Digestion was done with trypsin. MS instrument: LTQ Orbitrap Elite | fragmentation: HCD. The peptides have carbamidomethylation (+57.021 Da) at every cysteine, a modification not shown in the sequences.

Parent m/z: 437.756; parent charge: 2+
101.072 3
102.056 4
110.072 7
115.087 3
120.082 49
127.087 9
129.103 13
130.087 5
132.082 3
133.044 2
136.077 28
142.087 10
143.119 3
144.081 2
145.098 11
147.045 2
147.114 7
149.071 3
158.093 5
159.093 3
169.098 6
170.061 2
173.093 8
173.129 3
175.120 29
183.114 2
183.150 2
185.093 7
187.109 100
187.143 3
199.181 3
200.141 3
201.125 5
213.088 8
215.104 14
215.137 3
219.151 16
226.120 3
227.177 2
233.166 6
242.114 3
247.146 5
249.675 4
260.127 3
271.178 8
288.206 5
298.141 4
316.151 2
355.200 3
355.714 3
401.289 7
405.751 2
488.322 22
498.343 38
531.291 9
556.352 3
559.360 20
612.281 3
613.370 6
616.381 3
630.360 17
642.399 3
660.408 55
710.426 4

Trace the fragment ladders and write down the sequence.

From precursor m/z 437.756 and charge 2+, the neutral mass comes to 873.497 Da.

y ions read from the C-terminal end; the starting point is water plus a proton (19.018):
y1 175.120: +156.102 = R
y2 288.206: +113.086 = L/I
y3 401.289: +113.083 = L/I
y4 488.322: +87.033 = S
y5 559.360: +71.038 = A
y6 660.408: +101.048 = T
Difference between MH+ and the last y ion: 214.10 = a gap that could be D + V

The b ions, taken from the N-terminus, build up from a proton (1.007):
b2 215.104: +214.097 = a gap that could be D + V
b3 316.151: +101.047 = T

From these steps alone: [gap 214.097]TASLLR. Any L could be I.

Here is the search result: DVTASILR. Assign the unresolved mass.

214.097 = DV (calculated 214.095)
Peptide mass: 873.492 Da (calculated).

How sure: confident
Matched peaks: 187.109 = a2 | 660.408 = y6 | 175.120 = y1 | 488.322 = y4 | 559.360 = y5 | 215.104 = b2 | 145.098 = internal-TA-CO | 271.178 = y2-NH3 | 173.093 = internal-TA | 401.289 = y3 | 288.206 = y2 | 201.125 = internal-VT | 158.093 = y1-NH3 | 298.141 = b3-H2O | 242.114 = internal-TAS-H2O | 199.181 = internal-IL-CO | 173.129 = internal-VT-CO | 642.399 = y6-H2O | 260.127 = internal-TAS | 316.151 = b3 | 183.114 = internal-VT-H2O | 227.177 = internal-IL